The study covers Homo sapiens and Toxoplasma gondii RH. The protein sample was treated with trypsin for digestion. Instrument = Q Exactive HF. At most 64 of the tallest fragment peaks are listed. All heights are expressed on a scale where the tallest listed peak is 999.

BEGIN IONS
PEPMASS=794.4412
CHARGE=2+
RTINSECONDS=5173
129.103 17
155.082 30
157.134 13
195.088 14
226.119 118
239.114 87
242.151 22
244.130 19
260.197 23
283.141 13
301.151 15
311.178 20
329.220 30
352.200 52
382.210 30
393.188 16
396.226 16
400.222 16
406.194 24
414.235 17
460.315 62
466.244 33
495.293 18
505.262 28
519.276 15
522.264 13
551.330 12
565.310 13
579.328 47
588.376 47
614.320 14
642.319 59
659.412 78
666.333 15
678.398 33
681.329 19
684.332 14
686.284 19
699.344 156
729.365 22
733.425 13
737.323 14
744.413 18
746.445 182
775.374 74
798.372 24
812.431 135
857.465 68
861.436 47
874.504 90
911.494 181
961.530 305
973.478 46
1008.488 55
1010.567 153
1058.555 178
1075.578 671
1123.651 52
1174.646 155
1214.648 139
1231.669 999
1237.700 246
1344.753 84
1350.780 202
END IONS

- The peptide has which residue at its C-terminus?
  Residue: lysine (K).

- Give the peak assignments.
  260.197 -> y(2)+, 460.315 -> y(4)+, 588.376 -> y(5)+, 659.412 -> y(6)+, 746.445 -> y(7)+, 874.504 -> y(8)+, 961.530 -> y(9)+, 1075.578 -> y(10)+, 1174.646 -> y(11)+, 1231.669 -> y(12)+, 1344.753 -> y(13)+, 244.130 -> b(3)+, 414.235 -> b(5)+, 129.103 -> y(1)-H2O+, 1058.555 -> y(10)-NH3+, 1214.648 -> y(12)-NH3+, 155.082 -> b(2)-H2O+, 226.119 -> b(3)-H2O+, 396.226 -> b(5)-H2O+, 495.293 -> b(6)-H2O+, 242.151 -> int AIG, 283.141 -> int VNS-H2O, 301.151 -> int VNS, 400.222 -> int AQSI

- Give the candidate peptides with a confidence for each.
  ATAIGVNSQSAQSILK
Certainty: 0.99

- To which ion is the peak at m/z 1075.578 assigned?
  That's y(10)+ at m/z 1075.578, in other words the last 10 residues (NSQSAQSILK), charge 1+.